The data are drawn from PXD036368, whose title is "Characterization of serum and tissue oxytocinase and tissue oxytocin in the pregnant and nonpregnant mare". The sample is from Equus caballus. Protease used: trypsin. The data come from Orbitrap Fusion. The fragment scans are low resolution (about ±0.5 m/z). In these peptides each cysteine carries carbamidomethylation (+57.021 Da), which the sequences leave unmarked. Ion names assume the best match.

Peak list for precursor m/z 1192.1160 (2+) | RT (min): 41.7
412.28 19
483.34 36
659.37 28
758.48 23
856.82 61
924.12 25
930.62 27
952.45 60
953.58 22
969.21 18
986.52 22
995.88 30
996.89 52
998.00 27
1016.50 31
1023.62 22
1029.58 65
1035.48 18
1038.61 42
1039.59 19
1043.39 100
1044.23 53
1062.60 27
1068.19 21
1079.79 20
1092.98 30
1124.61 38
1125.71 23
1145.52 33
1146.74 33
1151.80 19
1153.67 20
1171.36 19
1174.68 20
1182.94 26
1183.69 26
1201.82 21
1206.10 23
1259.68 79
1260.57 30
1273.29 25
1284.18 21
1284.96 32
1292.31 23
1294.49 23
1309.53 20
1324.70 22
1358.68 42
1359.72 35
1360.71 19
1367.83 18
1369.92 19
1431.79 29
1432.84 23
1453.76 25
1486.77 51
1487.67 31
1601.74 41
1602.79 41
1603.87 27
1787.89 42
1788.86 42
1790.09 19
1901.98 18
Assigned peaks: {"b8": 930.62, "y7": 952.45, "y7+i": 953.58, "y8": 1023.62, "a11": 1174.68, "p-H2O²⁺": 1182.94, "y11": 1309.53, "b14": 1431.79, "b14+i": 1432.84, "y13": 1453.76, "b17-NH3": 1787.89, "b17-NH3+i": 1788.86}
Likeliest peptide: KDVVFLIDGSQSAAPEFQYIR
Reliability: 60%
Observed mass: 2382.217 Da